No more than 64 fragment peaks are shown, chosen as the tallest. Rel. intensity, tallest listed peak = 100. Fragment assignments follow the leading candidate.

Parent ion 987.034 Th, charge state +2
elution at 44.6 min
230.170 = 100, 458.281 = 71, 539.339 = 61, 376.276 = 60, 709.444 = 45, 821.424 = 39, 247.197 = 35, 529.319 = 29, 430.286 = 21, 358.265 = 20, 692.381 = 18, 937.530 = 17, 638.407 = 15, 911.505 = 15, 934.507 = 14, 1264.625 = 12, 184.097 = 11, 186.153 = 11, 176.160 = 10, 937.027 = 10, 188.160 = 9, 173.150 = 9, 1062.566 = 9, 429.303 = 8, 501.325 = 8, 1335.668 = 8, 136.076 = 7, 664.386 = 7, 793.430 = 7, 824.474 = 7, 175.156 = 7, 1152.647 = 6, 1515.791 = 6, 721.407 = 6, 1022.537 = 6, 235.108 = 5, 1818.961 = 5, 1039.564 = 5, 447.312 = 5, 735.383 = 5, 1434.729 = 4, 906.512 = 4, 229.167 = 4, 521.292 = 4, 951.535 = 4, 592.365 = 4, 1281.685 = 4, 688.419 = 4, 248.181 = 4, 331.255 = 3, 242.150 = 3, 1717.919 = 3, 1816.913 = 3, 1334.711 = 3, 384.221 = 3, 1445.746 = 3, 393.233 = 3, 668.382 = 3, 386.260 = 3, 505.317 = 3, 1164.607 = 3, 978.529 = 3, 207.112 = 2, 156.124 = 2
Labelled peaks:
- y1, 376.276
- y2, 539.339
- y3, 638.407
- y4, 709.444
- y5, 824.474
- y6, 911.505
- y7, 1039.564
- y8, 1152.647
- y9, 1281.685
- y11, 1515.791
- b1, 458.281
- b2, 529.319
- b3, 692.381
- b4, 821.424
- b5, 934.507
- b6, 1062.566
- b8, 1264.625
- b9, 1335.668
- b10, 1434.729
- y1-H2O, 358.265
- y7-NH3, 1022.537
- a1, 430.286
- a2, 501.325
- a3, 664.386
- a4, 793.430
- a5, 906.512
- p-NH3²⁺, 978.529
- int AY-CO, 207.112
- int AY, 235.108
- int LQ, 242.150
- imm Y, 136.076
- tag ion, 230.170
Peptide matches:
- (tmt)-K(succ)AYELQSDAVYK(tmt), probability 90%
Chemical formula: C84[13C]8H143N17[15N]2O28 | Theoretical neutral mass: 1972.0559 Da | Intensity explained: 75% | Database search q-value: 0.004 | Species: Mus musculus | Order not fixed by the main ion series: none

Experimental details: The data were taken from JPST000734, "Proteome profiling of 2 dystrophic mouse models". The sample analysed here came from Mus musculus. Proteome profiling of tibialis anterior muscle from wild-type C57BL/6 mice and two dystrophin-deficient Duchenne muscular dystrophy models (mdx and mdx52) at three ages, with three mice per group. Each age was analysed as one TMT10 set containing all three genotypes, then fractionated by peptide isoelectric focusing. Sample conditions: strain: C57BL/6 background; material: tibialis anterior muscle; health: mixed: healthy and Duchenne muscular dystrophy models; time: 16 weeks of age; multiplexed genotypes: wild type, mdx, mdx52 (3 mice each); fraction: IEF fraction 26. Enzyme used for proteolysis: trypsin. For these measurements the instrument was Q Exactive and fragmentation was done by HCD.